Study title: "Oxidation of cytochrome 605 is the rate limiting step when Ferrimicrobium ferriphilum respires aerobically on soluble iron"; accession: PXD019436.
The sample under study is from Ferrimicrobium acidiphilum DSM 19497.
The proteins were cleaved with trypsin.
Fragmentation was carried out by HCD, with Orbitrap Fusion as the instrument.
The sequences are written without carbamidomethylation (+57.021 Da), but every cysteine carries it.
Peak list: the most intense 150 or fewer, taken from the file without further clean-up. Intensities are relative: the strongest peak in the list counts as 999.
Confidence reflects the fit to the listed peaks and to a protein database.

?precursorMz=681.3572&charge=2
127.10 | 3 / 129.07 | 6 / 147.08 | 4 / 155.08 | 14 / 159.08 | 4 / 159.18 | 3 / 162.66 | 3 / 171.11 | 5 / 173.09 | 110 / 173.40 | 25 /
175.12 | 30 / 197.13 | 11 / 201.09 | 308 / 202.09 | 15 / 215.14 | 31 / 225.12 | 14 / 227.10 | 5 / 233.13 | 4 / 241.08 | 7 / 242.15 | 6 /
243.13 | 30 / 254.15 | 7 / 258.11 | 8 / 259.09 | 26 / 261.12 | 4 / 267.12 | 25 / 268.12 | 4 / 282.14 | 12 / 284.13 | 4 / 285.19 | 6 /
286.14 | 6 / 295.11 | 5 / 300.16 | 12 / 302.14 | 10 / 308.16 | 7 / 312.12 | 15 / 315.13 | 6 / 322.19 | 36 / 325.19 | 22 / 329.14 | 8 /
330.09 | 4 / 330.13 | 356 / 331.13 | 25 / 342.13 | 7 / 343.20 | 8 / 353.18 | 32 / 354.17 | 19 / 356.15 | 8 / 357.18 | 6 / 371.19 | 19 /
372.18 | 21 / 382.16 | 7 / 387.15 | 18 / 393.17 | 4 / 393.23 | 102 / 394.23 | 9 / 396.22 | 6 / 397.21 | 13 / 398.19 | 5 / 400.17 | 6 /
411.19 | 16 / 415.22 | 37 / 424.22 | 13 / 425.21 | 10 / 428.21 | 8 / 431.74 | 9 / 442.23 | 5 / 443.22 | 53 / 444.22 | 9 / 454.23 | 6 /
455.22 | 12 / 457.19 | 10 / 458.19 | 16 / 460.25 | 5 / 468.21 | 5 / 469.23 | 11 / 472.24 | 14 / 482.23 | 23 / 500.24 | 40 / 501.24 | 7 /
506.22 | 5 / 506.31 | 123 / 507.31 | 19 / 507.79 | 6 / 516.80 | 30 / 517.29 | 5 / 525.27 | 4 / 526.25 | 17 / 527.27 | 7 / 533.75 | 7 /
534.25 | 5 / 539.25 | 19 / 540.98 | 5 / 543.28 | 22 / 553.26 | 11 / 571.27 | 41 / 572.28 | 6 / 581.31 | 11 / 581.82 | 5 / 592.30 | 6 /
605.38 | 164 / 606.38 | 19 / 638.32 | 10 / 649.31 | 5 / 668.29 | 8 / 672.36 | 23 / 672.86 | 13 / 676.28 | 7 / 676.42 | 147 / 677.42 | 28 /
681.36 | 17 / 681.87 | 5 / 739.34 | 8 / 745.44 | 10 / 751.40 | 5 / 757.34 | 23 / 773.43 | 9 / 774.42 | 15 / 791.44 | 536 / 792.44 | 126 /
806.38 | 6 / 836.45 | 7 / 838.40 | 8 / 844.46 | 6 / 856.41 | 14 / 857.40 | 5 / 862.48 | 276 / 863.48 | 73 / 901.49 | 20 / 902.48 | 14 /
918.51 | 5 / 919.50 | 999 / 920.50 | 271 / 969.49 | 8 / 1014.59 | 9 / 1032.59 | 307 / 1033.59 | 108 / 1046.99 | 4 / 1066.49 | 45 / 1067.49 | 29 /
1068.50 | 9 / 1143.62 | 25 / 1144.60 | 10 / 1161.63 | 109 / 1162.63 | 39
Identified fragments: 129.07 = int GA, 171.11 = int LG, 173.09 = a2, 175.12 = y1, 201.09 = b2, 202.09 = b2 M+1, 215.14 = int EL-CO, 225.12 = int EL-H2O, 241.08 = int EE-H2O, 242.15 = int LGA, 243.13 = int EL, 258.11 = int AN[Deamidated]A, 259.09 = int EE, 282.14 = int ELG-H2O, 286.14 = int N[Deamidated]AV, 300.16 = int ELG, 302.14 = a3, 312.12 = b3-H2O, 315.13 = int GAN[Deamidated]A, 322.19 = y2, 330.13 = b3, 331.13 = b3 M+1, 354.17 = int EEL-H2O, 357.18 = int LGAN[Deamidated], 371.19 = int ELGA, 372.18 = int EEL, 393.23 = y3, 394.23 = y3 M+1, 396.22 = y7 2+, 415.22 = a4, 425.21 = b4-H2O, 431.74 = y8 2+, 443.22 = b4, 444.22 = b4 M+1, 460.25 = y9 2+, 472.24 = a5, 482.23 = b5-H2O, 500.24 = b5, 501.24 = b5 M+1, 506.31 = y4, 507.31 = y4 M+1, 516.80 = y10 2+, 543.28 = a6, 553.26 = b6-H2O, 571.27 = b6, 572.28 = b6 M+1, 581.31 = y11 2+, 581.82 = y11 2+ M+1, 605.38 = y5, 606.38 = y5 M+1, 668.29 = b7-H2O, 672.36 = prec-H2O 2+, 672.86 = prec-H2O 2+ M+1, 676.42 = y6, 677.42 = y6 M+1, 757.34 = b8, 774.42 = y7-NH3, 791.44 = y7, 792.44 = y7 M+1, 838.40 = b9-H2O, 856.41 = b9, 857.40 = b9 M+1, 862.48 = y8, 863.48 = y8 M+1, 919.50 = y9, 920.50 = y9 M+1, 969.49 = b10, 1032.59 = y10, 1033.59 = y10 M+1, 1143.62 = y11-H2O, 1144.60 = y11-NH3, 1161.63 = y11, 1162.63 = y11 M+1
ID: AEELGAN[Deamidated]AVIAFR
Confidence: 99%
Modifications: deamidation on N7; Elemental formula: C60H96N16O20; Calculated monoisotopic mass: 1360.6987 Da; Precursor mass error: +0.9 ppm; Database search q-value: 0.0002; Protein's organism: Ferrimicrobium acidiphilum; Precursor neutral mass: 1360.700 Da